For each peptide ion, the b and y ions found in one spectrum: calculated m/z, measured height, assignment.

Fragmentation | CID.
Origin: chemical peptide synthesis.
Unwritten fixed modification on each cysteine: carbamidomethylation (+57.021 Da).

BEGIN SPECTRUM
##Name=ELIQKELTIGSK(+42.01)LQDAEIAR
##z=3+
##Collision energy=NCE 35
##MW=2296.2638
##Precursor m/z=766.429
# mz | RA | assignment
243.134 | 30 | b2
246.156 | 180 | y2
356.218 | 40 | b3
359.240 | 190 | y3
371.211 | 40 | b6 2+
401.706 | 30 | y7 2+
427.753 | 90 | b7 2+
458.248 | 80 | y8 2+
478.277 | 60 | b8 2+
484.277 | 30 | b4
488.283 | 250 | y4
534.819 | 60 | b9 2+
543.301 | 110 | y9 2+
559.320 | 250 | y5
563.329 | 50 | b10 2+
586.817 | 100 | y10 2+
606.845 | 160 | b11 2+
612.372 | 70 | b5
615.328 | 320 | y11 2+
671.870 | 190 | y12 2+
674.347 | 669 | y6
691.898 | 370 | b12 2+
722.394 | 340 | y13 2+
741.414 | 130 | b6
748.440 | 999 | b13 2+
778.936 | 50 | y14 2+
802.405 | 719 | y7
812.469 | 310 | b14 2+
843.457 | 50 | y15 2+
854.498 | 200 | b7
869.983 | 180 | b15 2+
905.501 | 180 | b16 2+
907.505 | 80 | y16 2+
915.489 | 500 | y8
955.546 | 140 | b8
970.023 | 420 | b17 2+
971.534 | 120 | y17 2+
1026.565 | 529 | b18 2+
1028.076 | 210 | y18 2+
1062.083 | 380 | b19 2+
1068.630 | 480 | b9
1084.618 | 40 | y19 2+
1085.595 | 100 | y9
1125.651 | 70 | b10
1172.627 | 50 | y10
1212.683 | 80 | b11
1229.648 | 210 | y11
1342.733 | 20 | y12
1382.789 | 40 | b12
1495.873 | 20 | b13
END SPECTRUM

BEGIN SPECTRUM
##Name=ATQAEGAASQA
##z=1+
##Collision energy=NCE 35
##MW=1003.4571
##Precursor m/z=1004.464
# mz | RA | assignment
372.188 | 10 | b4
501.230 | 30 | b5
504.241 | 80 | y6
558.252 | 40 | b6
629.289 | 240 | b7
633.284 | 80 | y7
700.326 | 659 | b8
704.321 | 90 | y8
787.358 | 460 | b9
832.380 | 80 | y9
915.417 | 999 | b10
933.427 | 10 | y10
END SPECTRUM

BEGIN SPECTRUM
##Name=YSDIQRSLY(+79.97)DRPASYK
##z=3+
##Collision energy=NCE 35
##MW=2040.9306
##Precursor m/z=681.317
# mz | RA | assignment
234.626 | 36 | y4 2+
251.103 | 107 | b2
310.176 | 36 | y2
361.203 | 464 | y6 2+
366.130 | 214 | b3
382.190 | 54 | b6 2+
397.208 | 125 | y3
418.717 | 36 | y7 2+
425.706 | 36 | b7 2+
468.245 | 89 | y4
479.214 | 107 | b4
482.248 | 125 | b8 2+
540.232 | 143 | y8 2+
565.298 | 392 | y5
596.774 | 125 | y9 2+
603.763 | 214 | b9 2+
607.272 | 89 | b5
640.290 | 250 | y10 2+
661.277 | 250 | b10 2+
718.340 | 250 | y11 2+
721.399 | 125 | y6
739.327 | 339 | b11 2+
763.373 | 107 | b6
782.369 | 143 | y12 2+
787.854 | 36 | b12 2+
823.372 | 214 | b13 2+
836.426 | 107 | y7
838.911 | 410 | y13 2+
850.405 | 143 | b7
866.888 | 357 | b14 2+
896.425 | 571 | y14 2+
939.941 | 999 | y15 2+
948.420 | 250 | b15 2+
963.489 | 54 | b8
1192.540 | 18 | y9
1321.546 | 89 | b10
1477.647 | 18 | b11
END SPECTRUM

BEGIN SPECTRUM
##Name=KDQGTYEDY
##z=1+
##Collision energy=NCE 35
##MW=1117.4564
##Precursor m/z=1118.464
# mz | RA | assignment
372.188 | 20 | b3
530.257 | 60 | b5
589.214 | 20 | y4
693.320 | 120 | b6
747.283 | 20 | y6
822.363 | 260 | b7
875.342 | 130 | y7
937.390 | 999 | b8
990.369 | 70 | y8
END SPECTRUM

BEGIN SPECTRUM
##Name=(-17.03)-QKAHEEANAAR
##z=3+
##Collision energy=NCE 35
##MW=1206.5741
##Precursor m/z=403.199
# mz | RA | assignment
175.119 | 220 | y1
216.122 | 20 | y4 2+
224.619 | 60 | b4 2+
240.134 | 90 | b2
246.156 | 539 | y2
251.640 | 70 | y5 2+
289.140 | 320 | b5 2+
311.171 | 160 | b3
316.162 | 70 | y6 2+
317.193 | 859 | y3
353.661 | 689 | b6 2+
380.683 | 260 | y7 2+
389.180 | 749 | b7 2+
431.236 | 999 | y4
446.201 | 340 | b8 2+
448.230 | 420 | b4
449.212 | 310 | y8 2+
481.720 | 250 | b9 2+
484.731 | 400 | y9 2+
502.273 | 689 | y5
517.239 | 90 | b10 2+
577.273 | 130 | b5
631.316 | 160 | y6
706.315 | 80 | b6
760.358 | 60 | y7
777.353 | 140 | b7
END SPECTRUM

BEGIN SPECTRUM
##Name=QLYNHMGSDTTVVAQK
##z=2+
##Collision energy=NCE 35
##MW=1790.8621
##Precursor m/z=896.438
# mz | RA | assignment
346.208 | 91 | y3
431.237 | 91 | y8 2+
445.277 | 91 | y4
503.264 | 45 | y10 2+
624.769 | 45 | b11 2+
637.314 | 91 | y12 2+
656.315 | 45 | b5
694.335 | 91 | y13 2+
746.441 | 227 | y7
775.867 | 227 | y14 2+
787.356 | 136 | b6
823.386 | 454 | b15 2+
832.409 | 999 | y15 2+
861.468 | 91 | y8
948.500 | 45 | y9
1005.521 | 454 | y10
1046.436 | 91 | b9
1136.562 | 227 | y11
1273.620 | 91 | y12
1347.600 | 91 | b12
1387.663 | 45 | y13
1446.668 | 91 | b13
1645.764 | 45 | b15
END SPECTRUM

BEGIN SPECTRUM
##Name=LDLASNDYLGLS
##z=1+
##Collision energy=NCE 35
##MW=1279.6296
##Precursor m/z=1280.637
# mz | RA | assignment
729.341 | 40 | b7
781.373 | 10 | y7
868.405 | 60 | y8
892.405 | 130 | b8
939.442 | 20 | y9
1005.489 | 380 | b9
1052.526 | 30 | y10
1062.510 | 300 | b10
1175.594 | 999 | b11
END SPECTRUM

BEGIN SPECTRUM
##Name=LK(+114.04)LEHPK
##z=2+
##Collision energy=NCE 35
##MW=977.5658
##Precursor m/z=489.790
# mz | RA | assignment
147.113 | 30 | y1
244.166 | 470 | y2
299.682 | 40 | b4 2+
356.229 | 300 | b2
368.211 | 50 | b5 2+
381.224 | 210 | y3
416.737 | 90 | b6 2+
433.248 | 410 | y6 2+
469.313 | 290 | b3
510.267 | 120 | y4
598.356 | 220 | b4
623.351 | 819 | y5
735.415 | 999 | b5
832.468 | 40 | b6
865.489 | 40 | y6
END SPECTRUM

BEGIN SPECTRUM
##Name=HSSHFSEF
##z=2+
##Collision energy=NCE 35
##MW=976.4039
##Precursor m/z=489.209
# mz | RA | assignment
166.086 | 120 | y1
225.098 | 80 | b2
295.129 | 30 | y2
298.632 | 20 | b5 2+
333.648 | 40 | y5 2+
342.148 | 100 | b6 2+
382.161 | 40 | y3
406.670 | 999 | b7 2+
420.680 | 10 | y7 2+
449.189 | 90 | b4
529.229 | 50 | y4
596.258 | 190 | b5
666.288 | 30 | y5
683.290 | 140 | b6
753.320 | 100 | y6
812.332 | 220 | b7
END SPECTRUM

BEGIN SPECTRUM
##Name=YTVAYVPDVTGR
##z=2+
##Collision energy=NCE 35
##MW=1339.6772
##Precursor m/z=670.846
# mz | RA | assignment
265.118 | 30 | b2
333.188 | 40 | y3
364.187 | 40 | b3
372.206 | 10 | y7 2+
432.257 | 20 | y4
435.224 | 130 | b4
453.738 | 20 | y8 2+
538.790 | 80 | y10 2+
547.283 | 30 | y5
589.314 | 40 | y11 2+
598.287 | 190 | b5
644.336 | 999 | y6
697.356 | 230 | b6
743.405 | 539 | y7
906.468 | 519 | y8
909.435 | 10 | b8
977.505 | 280 | y9
1008.504 | 30 | b9
1076.573 | 110 | y10
1109.551 | 20 | b10
END SPECTRUM